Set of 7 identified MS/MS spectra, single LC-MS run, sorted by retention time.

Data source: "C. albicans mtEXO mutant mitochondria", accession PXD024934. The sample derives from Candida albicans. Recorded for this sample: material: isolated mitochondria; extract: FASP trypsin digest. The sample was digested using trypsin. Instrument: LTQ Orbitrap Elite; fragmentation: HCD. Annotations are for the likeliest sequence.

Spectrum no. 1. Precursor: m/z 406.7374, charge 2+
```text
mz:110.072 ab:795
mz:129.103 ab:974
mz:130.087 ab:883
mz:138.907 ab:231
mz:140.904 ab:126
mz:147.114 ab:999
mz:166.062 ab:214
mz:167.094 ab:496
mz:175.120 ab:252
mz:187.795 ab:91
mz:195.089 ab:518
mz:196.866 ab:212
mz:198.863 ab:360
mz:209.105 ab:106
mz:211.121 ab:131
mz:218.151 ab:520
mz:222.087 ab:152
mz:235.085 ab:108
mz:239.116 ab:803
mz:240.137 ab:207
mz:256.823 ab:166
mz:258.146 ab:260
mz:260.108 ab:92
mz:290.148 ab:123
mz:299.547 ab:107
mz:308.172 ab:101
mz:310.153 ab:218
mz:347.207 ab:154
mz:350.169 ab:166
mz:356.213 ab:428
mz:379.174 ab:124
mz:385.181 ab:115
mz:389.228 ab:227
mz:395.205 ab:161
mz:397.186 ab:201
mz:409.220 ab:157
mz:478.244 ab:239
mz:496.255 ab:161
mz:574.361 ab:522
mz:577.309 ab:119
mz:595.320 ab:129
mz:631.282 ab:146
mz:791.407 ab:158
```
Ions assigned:
- y1, 147.114
- y1-H2O, 129.103
- y1-NH3, 130.087
- b2, 239.116
- imm. H, 110.072
- y6, 574.361
- y2, 218.151
- y7++, 356.213
- int. ASV, 258.146
- b5-H2O, 478.244
- b3, 310.153
- int. ASV-H2O, 240.137
- b4, 397.186
- int. HASV, 395.205
- b5, 496.255
- y7-H2O++, 347.207
- a2, 211.121
- b6, 595.320
- b4-H2O, 379.174
- b6-H2O, 577.309
- int. HA, 209.105
Proposed peptide: THASVVAK (near certain, 99%)

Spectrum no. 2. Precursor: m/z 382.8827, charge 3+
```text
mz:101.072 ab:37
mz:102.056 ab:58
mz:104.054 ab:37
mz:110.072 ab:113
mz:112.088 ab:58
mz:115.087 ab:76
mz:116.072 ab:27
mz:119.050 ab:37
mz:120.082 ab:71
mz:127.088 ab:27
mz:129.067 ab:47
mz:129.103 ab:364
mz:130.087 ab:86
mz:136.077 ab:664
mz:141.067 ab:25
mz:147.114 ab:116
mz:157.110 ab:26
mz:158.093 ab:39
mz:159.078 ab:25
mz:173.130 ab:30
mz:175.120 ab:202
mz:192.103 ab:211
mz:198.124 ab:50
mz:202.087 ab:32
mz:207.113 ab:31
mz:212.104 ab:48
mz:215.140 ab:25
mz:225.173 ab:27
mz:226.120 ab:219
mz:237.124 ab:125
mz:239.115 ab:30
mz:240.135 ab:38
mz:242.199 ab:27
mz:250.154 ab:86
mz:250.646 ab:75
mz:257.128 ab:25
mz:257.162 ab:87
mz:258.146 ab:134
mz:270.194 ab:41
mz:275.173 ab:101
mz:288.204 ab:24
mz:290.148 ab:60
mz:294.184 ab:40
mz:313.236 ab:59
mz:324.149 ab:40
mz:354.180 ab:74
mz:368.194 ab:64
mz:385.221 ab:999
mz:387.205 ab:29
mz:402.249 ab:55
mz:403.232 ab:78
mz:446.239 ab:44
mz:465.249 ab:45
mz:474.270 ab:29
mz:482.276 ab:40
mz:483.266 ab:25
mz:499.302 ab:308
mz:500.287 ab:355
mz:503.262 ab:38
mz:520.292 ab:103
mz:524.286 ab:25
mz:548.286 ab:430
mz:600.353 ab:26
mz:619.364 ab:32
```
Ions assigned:
- b3, 385.221
- imm. Y, 136.077
- b4, 548.286
- y1-H2O, 129.103
- y4, 500.287
- int. PQ, 226.120
- y2-NH3, 258.146
- y1, 147.114
- a4, 520.292
- y2, 275.173
- y2-H2O, 257.162
- y1-NH3, 130.087
- y3, 403.232
- y4++, 250.646
- int. PQQ, 354.180
- b3-NH3, 368.194
- imm. R-NH3, 112.088
- int. PQ-CO, 198.124
- b2, 270.194
- y4-H2O, 482.276
- imm. Q, 101.072
- a2, 242.199
- b2-NH3++, 127.088
- int. QQ, 257.128
Proposed peptide: RIDYVPQQK (near certain, 99%)

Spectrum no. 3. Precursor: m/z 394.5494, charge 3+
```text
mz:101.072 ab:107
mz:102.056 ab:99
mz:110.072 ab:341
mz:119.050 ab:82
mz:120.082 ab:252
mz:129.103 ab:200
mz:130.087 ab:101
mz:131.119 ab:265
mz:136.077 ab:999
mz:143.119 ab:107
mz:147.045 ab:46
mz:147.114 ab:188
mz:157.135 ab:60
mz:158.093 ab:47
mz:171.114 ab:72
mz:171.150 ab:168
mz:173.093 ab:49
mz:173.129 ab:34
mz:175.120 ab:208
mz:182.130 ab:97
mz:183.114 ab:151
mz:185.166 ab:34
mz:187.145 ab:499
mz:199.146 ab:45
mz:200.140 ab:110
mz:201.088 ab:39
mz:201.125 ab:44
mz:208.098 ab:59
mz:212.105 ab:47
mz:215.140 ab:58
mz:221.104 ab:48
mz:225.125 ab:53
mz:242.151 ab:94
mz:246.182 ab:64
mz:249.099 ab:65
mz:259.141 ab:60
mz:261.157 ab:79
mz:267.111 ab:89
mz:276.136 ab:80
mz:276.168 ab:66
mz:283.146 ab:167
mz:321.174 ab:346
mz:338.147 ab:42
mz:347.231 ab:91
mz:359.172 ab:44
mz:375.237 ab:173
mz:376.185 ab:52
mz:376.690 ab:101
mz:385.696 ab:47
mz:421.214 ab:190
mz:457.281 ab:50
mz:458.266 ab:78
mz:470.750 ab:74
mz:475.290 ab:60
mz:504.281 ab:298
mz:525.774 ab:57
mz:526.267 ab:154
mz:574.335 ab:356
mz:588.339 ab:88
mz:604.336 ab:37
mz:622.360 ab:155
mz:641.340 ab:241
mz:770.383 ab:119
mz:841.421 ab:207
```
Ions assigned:
- y5++, 321.174
- imm. H, 110.072
- y4, 504.281
- y5, 641.340
- y1, 175.120
- y7, 841.421
- y7++, 421.214
- y3, 375.237
- y9-NH3++, 526.267
- y6, 770.383
- imm. Q, 101.072
- y6-H2O++, 376.690
- imm. E, 102.056
- b2, 242.151
- y8++, 470.750
- y2, 276.168
- y2-NH3, 259.141
- y9-H2O++, 525.774
- b2-NH3, 225.125
- y1-NH3, 158.093
- y6++, 385.696
- int. AEH, 338.147
Proposed peptide: LQVAEHEVTR (near certain, 99%)

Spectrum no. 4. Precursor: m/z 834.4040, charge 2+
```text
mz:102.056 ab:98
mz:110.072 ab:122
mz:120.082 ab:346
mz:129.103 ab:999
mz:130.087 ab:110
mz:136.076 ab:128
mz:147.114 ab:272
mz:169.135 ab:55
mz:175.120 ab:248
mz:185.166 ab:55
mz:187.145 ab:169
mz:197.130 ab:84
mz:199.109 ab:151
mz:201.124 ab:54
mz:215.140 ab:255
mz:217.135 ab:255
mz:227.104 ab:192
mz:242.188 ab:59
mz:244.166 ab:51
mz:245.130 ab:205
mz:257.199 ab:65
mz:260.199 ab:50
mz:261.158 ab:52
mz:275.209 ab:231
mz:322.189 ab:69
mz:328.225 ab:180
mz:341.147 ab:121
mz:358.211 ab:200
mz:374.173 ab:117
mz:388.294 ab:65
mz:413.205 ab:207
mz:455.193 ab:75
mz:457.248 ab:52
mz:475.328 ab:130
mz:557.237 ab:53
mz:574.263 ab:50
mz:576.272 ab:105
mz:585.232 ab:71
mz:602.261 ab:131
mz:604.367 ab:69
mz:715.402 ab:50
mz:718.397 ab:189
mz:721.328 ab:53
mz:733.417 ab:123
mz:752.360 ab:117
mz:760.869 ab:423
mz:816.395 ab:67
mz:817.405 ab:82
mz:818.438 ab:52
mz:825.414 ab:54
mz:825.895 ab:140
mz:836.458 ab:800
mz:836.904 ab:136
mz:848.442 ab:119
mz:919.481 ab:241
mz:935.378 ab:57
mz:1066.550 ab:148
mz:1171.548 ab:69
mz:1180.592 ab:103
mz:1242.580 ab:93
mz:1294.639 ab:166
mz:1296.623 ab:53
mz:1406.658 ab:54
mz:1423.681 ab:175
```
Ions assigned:
- y1-H2O, 129.103
- y13++, 760.869
- imm. F, 120.082
- y1, 147.114
- a2, 217.135
- y8, 919.481
- y2, 275.209
- b2, 245.130
- int. PE, 227.104
- y12, 1423.681
- y11, 1294.639
- int. PE-CO, 199.109
- y9, 1066.550
- p-NH3++, 825.895
- b5, 602.261
- y4, 475.328
- y6, 733.417
- int. PEN, 341.147
- y7, 848.442
- b3, 374.173
- y13-NH3++, 752.360
- y1-NH3, 130.087
- y10, 1180.592
- imm. E, 102.056
- int. PENN, 455.193
- b5-NH3, 585.232
- y5, 604.367
- y2-H2O, 257.199
- y3, 388.294
- int. LK, 242.188
- int. SL, 201.124
- y12-NH3, 1406.658
- a5, 574.263
- y6-H2O, 715.402
Proposed peptide: FPENNFADEESLKK (near certain, 99%)

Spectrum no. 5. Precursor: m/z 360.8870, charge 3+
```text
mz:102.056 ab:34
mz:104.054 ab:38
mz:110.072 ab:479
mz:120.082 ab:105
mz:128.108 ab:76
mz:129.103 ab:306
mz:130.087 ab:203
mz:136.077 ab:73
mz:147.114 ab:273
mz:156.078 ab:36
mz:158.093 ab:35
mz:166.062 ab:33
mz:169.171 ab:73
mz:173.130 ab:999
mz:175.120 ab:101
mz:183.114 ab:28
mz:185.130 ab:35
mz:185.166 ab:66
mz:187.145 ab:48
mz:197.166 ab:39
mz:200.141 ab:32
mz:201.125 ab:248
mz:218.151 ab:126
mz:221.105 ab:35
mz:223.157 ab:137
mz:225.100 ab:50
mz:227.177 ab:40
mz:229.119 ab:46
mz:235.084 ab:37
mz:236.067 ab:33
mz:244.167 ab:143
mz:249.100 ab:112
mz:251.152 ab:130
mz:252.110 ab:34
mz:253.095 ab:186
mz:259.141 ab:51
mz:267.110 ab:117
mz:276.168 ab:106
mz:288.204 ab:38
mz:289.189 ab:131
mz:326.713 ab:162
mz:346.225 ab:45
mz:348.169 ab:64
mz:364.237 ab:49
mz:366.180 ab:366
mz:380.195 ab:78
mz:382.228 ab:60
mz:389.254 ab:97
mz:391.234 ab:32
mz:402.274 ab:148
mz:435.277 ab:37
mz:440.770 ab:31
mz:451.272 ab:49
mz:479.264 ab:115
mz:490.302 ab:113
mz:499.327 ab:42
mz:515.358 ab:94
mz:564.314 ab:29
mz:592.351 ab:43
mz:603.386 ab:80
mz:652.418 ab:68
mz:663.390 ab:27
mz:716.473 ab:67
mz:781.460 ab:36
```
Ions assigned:
- a2, 173.130
- imm. H, 110.072
- y1-H2O, 129.103
- y1, 147.114
- b2, 201.125
- y1-NH3, 130.087
- y6++, 326.713
- y4, 402.274
- int. HI-CO, 223.157
- y3, 289.189
- int. HI, 251.152
- y2, 218.151
- int. EH, 267.110
- int. EH-H2O, 249.100
- y5, 515.358
- int. EHI, 380.195
- y6, 652.418
- y7-H2O++, 382.228
- int. HII, 364.237
- int. II, 227.177
- int. HIIA, 435.277
- y7, 781.460
- int. IA, 185.130
- imm. E, 102.056
- y2-H2O, 200.141
- y7++, 391.234
- y8++, 440.770
- b2-H2O, 183.114
Proposed peptide: SLVEHIIAAK (near certain, 99%)
Likely co-fragmented peptide: IDHLLTLTR (3+, m/z 361.22): y1 175.120, b2 229.119, y2 276.168, b3 366.180, y3 389.254, b4 479.264, y4 490.302, b5 592.351, y5 603.386, y6 716.473

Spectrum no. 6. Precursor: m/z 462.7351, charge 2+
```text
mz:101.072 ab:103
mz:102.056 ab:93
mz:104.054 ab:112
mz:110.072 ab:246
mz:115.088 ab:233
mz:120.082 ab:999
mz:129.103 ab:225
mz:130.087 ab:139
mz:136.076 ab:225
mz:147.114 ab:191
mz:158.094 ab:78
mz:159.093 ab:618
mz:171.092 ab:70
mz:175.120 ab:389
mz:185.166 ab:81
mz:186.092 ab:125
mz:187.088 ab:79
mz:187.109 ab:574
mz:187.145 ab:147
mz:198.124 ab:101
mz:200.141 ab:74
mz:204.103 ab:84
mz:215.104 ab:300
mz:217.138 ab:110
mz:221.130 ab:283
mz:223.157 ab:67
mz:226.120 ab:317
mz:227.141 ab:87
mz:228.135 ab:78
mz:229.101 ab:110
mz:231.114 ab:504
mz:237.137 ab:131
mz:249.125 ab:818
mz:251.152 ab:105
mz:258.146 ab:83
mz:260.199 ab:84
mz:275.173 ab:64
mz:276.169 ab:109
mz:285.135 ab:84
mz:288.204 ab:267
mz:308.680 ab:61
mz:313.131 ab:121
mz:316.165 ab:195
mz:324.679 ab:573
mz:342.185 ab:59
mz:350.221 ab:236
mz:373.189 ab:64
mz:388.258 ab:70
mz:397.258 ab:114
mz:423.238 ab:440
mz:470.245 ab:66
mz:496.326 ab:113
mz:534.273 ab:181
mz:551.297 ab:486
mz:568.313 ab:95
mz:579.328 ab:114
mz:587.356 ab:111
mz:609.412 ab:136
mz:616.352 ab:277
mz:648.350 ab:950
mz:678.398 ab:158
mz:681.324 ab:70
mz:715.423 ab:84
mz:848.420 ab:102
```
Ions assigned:
- imm. F, 120.082
- y5, 648.350
- a2, 249.125
- y5++, 324.679
- y4, 551.297
- y3, 423.238
- y1, 175.120
- y5-NH3++, 316.165
- y4-NH3, 534.273
- y2, 276.169
- imm. Q, 101.072
- a1, 102.056
- y1-NH3, 158.094
- int. FPQ, 373.189
Proposed peptide: EFPQFTR (near certain, 98%)

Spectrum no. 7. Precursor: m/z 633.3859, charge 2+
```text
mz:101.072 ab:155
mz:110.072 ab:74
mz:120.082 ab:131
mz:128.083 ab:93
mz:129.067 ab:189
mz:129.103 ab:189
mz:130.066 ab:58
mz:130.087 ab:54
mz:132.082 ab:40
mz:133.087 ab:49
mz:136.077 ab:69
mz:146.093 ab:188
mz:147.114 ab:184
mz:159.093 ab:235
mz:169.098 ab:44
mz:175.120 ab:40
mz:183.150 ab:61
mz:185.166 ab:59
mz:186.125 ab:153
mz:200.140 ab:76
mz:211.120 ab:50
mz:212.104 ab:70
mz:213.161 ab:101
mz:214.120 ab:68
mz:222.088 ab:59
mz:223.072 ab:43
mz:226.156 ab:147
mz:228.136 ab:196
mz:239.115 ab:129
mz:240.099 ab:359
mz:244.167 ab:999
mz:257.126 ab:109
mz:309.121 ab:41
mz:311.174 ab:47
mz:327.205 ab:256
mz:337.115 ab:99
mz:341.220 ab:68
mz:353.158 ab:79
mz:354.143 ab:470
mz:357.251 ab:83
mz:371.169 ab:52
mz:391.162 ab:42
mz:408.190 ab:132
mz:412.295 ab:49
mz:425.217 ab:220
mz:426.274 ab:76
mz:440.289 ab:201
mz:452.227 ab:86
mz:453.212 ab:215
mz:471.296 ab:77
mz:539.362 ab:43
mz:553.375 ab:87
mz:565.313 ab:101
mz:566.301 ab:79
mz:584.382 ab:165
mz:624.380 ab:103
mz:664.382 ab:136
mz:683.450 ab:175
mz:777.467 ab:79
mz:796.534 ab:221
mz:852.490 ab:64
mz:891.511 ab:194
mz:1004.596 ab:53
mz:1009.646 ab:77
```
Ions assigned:
- y2, 244.167
- b3-NH3, 354.143
- b2-NH3, 240.099
- int. NVL, 327.205
- y7, 796.534
- b4-NH3, 453.212
- int. LVLN, 440.289
- int. LN, 228.136
- b8-H2O, 891.511
- y1-H2O, 129.103
- y1, 147.114
- y6, 683.450
- y5, 584.382
- a1, 101.072
- int. NV-CO, 186.125
- y2-H2O, 226.156
- b6-H2O, 664.382
- b2-H2O, 239.115
- b2, 257.126
- p-H2O++, 624.380
- int. VL, 213.161
- b5-H2O, 565.313
- b4-H2O, 452.227
- y3, 357.251
- b5-NH3, 566.301
- b7-H2O, 777.467
- b3-H2O, 353.158
- y4, 471.296
- y9, 1009.646
- int. LN-CO, 200.140
- int. NVLV, 426.274
- int. LNI, 341.220
- int. NV, 214.120
- int. VL-CO, 185.166
- y1-NH3, 130.087
- b9-H2O, 1004.596
- b3, 371.169
Proposed peptide: QQNVLVLNIPK (near certain, 99%)